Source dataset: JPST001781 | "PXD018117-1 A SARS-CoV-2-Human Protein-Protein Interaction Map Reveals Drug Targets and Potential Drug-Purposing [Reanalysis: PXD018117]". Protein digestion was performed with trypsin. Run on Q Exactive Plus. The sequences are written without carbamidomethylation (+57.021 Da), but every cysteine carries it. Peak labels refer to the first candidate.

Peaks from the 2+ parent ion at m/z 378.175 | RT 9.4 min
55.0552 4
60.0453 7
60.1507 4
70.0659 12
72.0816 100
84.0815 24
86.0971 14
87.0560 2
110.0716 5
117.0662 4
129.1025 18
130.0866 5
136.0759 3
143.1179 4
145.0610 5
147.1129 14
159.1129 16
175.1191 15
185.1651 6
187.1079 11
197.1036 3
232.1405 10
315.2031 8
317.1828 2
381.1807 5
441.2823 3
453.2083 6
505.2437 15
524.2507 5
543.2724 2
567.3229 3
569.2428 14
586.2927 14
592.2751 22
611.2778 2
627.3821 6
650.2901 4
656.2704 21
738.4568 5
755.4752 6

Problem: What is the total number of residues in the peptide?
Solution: The peptide has 7 residues.

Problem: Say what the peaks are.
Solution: y1 (147.1129); y3 (381.1807); y5 (569.2428); y6 (656.2704); b2 (187.1079); y1-H2O (129.1025); y1-NH3 (130.0866); y3-CH4SO (317.1828); y5-CH4SO (505.2437); y6-CH4SO (592.2751); a2 (159.1129); internal SG-CO (117.0662); internal SG (145.0610); imm S (60.0453); imm V (72.0816); imm K-NH3 (84.0815)

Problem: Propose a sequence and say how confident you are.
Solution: {"VSGMSM(ox)K": 0.95}